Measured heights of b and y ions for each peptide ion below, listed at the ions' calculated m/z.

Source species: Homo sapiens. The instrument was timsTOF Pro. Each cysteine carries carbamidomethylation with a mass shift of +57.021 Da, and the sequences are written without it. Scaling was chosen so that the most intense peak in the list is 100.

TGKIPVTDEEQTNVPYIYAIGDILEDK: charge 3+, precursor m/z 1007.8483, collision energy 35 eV
```text
391.182 (int. 88) [y3]
400.255 (int. 59) [b4]
599.801 (int. 100) [b11++]
707.346 (int. 53) [b13++]
755.395 (int. 63) [y13++]
756.881 (int. 100) [b14++]
789.399 (int. 58) [y7]
902.483 (int. 94) [y8]
943.481 (int. 73) [b17++]
1060.531 (int. 50) [b19++]
1136.583 (int. 7) [y10]
1145.584 (int. 77) [b21++]
1198.595 (int. 74) [b11]
```

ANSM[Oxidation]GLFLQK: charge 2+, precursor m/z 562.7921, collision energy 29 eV
```text
275.171 (int. 48) [y2]
388.255 (int. 100) [y3]
535.324 (int. 58) [y4]
648.408 (int. 62) [y5]
705.429 (int. 65) [y6]
850.413 (int. 34) [b8]
852.465 (int. 65) [y7]
939.497 (int. 37) [y8]
```

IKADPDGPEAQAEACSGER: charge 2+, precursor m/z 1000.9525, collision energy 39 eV
```text
428.250 (int. 91) [b4]
608.246 (int. 64) [y5]
640.330 (int. 100) [b6]
879.362 (int. 83) [y8]
1007.421 (int. 98) [y9]
1078.458 (int. 35) [y10]
```